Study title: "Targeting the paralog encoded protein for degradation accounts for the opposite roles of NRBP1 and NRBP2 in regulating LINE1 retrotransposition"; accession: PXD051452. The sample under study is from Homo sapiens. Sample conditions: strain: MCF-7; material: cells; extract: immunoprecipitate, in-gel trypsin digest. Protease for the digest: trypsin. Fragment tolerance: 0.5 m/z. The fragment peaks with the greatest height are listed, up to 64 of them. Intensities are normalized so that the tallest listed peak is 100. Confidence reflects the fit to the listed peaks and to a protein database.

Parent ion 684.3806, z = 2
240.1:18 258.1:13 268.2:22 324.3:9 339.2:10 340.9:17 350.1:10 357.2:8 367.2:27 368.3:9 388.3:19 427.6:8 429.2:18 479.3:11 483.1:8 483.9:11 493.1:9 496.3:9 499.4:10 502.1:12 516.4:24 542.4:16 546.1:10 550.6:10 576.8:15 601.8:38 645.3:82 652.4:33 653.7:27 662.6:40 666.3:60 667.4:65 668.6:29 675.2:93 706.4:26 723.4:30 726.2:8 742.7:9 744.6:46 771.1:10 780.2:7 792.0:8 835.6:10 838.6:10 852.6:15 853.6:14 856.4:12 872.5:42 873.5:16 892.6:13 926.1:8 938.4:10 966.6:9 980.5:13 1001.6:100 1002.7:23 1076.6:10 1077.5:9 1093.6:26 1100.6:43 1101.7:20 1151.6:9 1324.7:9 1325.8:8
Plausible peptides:
1) (+26.02)-QLVEQVEQIQK, probability 75%
2) something unlisted, probability 25%
Explained peaks:
mz,ion
258.1,y2-NH3
268.2,b2
339.2,a3
367.2,b3
368.3,b3 isotope
388.3,y3
479.3,b4-NH3
496.3,b4
516.4,y4
645.3,y5
675.2,parent-H2O²⁺
706.4,b6-NH3
723.4,b6
744.6,y6
852.6,b7
872.5,y7
873.5,y7 isotope
980.5,b8
1001.6,y8
1002.7,y8 isotope
1076.6,b9-NH3
1093.6,b9
1100.6,y9
1101.7,y9 isotope